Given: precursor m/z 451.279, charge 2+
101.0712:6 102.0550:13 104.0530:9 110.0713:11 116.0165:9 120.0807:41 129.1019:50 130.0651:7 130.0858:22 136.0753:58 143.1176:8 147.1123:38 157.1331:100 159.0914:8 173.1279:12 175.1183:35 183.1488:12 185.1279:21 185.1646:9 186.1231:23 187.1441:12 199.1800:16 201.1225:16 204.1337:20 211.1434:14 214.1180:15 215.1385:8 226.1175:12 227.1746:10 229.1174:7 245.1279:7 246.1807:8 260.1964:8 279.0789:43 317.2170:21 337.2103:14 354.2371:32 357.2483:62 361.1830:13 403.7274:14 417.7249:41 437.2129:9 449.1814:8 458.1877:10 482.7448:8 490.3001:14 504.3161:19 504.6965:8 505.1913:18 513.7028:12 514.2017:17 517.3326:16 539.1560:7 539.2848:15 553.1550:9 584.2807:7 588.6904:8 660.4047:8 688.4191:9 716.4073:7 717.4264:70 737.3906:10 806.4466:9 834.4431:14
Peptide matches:
* ALGGVFPIK, probability 0.99
Elemental formula: C44H72N10O10
Calculated monoisotopic mass: 900.5433 Da
Explained intensity: 39%
Bond coverage: 6 of 8
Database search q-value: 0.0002
Measured neutral mass: 900.543 Da
Residues whose order the peaks leave open: A1-L2, G4-V5
Peak annotations: 147.1123 (y1+); 260.1964 (y2+); 357.2483 (y3+); 504.3161 (y4+); 660.4047 (y6+); 717.4264 (y7+); 185.1279 (b2+); 129.1019 (y1-H2O+); 130.0858 (y1-NH3+); 157.1331 (a2+); 214.1180 (internal-GGV); 361.1830 (internal-GGVF); 120.0807 (immonium F)

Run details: Sample: Actinia fragacea. Experimental condition: material: nematocysts; extract: SDT buffer protein extract, trypsin digest. Cleavage enzyme: trypsin. Instrument of acquisition: Q Exactive HF.